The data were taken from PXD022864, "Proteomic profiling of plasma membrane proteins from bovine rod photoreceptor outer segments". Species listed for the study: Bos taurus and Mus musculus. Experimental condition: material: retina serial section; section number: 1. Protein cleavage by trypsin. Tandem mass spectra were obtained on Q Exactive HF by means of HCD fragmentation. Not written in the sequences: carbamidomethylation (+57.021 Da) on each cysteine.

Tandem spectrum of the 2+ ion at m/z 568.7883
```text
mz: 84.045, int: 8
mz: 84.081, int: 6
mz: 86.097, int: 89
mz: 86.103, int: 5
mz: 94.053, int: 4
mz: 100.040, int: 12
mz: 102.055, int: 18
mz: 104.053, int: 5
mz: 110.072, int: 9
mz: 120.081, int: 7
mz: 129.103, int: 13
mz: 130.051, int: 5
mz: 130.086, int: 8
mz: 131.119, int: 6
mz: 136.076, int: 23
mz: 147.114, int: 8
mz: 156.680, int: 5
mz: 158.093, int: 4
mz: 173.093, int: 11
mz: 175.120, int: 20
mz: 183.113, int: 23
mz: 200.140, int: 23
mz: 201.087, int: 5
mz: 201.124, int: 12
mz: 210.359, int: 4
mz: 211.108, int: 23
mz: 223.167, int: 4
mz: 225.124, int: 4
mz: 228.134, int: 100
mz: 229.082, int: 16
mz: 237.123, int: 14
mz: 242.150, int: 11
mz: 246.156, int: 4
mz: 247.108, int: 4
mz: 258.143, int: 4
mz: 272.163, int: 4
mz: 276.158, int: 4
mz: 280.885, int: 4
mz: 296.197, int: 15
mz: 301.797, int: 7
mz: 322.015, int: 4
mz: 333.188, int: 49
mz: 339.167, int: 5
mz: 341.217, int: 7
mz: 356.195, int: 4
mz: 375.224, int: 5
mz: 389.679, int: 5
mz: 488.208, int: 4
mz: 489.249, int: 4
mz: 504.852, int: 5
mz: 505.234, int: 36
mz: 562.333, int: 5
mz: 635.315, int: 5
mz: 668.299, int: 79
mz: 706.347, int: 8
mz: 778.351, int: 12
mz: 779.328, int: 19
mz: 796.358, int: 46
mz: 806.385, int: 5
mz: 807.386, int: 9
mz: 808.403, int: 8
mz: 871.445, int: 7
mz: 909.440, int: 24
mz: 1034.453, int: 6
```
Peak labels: y1 +R 175.120, y2 +A 246.156, y3 +S 333.188, y5 +GD 505.234, y6 +Y 668.299, y7 +Q 796.358, y8 +I 909.440, b2 +LN 228.134, b3 +I 341.217, y1-NH3 158.093, y5-NH3 488.208, y7-H2O 778.351, y7-NH3 779.328, y7-H2O++ 389.679, b2-NH3 211.108, a2 200.140, internal IQ 242.150, internal NIQ 356.195, Q-NH3 immonium 84.045, L/I immonium 86.097, Y immonium 136.076
Top hit: LNIQYGDSAR
Match confidence: 0.99
Elemental formula: C48H77N15O17; Intensity explained: 65%; Backbone bonds with an ion: 7 of 9; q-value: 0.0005